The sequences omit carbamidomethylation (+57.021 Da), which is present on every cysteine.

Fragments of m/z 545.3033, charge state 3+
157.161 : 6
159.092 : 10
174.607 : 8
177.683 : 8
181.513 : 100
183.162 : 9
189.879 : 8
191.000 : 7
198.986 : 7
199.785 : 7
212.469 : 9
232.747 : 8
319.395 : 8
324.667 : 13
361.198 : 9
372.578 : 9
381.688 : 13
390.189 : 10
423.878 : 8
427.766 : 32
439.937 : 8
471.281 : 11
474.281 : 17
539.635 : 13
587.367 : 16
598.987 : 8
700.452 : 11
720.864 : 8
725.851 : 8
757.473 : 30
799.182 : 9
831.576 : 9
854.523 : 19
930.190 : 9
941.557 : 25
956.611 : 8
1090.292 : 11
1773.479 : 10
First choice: QAAHWVSPGLLLWR
Certainty: 99%
Calculated mass: 1632.8889 Da | Precursor error: -0.5 ppm | Bond coverage: 7 of 13 | Measured neutral mass: 1632.888 Da
Assigned peaks:
157.161 : 6 (none)
159.092 : 10 (immonium W)
174.607 : 8 (none)
177.683 : 8 (none)
181.513 : 100 (none)
183.162 : 9 (none)
189.879 : 8 (none)
191.000 : 7 (none)
198.986 : 7 (none)
199.785 : 7 (none)
212.469 : 9 (none)
232.747 : 8 (none)
319.395 : 8 (none)
324.667 : 13 (none)
361.198 : 9 (y(2))
372.578 : 9 (none)
381.688 : 13 (b(7)-H2O²⁺)
390.189 : 10 (b(4)-H2O)
423.878 : 8 (none)
427.766 : 32 (y(7)²⁺)
439.937 : 8 (none)
471.281 : 11 (y(8)²⁺)
474.281 : 17 (y(3))
539.635 : 13 (precursor-NH3³⁺)
587.367 : 16 (y(4))
598.987 : 8 (none)
700.452 : 11 (y(5))
720.864 : 8 (none)
725.851 : 8 (none)
757.473 : 30 (y(6))
799.182 : 9 (none)
831.576 : 9 (none)
854.523 : 19 (y(7))
930.190 : 9 (none)
941.557 : 25 (y(8))
956.611 : 8 (none)
1090.292 : 11 (none)
1773.479 : 10 (none)

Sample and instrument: Taxon: Chlamydomonas reinhardtii. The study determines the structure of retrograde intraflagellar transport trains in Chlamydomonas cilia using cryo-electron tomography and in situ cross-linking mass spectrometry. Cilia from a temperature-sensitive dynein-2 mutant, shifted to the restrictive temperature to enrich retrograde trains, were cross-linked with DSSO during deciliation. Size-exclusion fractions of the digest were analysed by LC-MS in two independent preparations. Recorded for this sample: strain: CC-4422 (dhc1b-3, mt+); genotype: dhc1b-3 temperature-sensitive dynein-2 heavy chain mutant; material: cilia; treatment: 34 °C for 10 hours, in situ DSSO cross-linking; medium: Tris-acetate-phosphate (TAP); extract: DSSO cross-linked peptides, size exclusion chromatography fraction; fraction: SEC B12. Protease used: trypsin. Data acquired on Orbitrap Eclipse.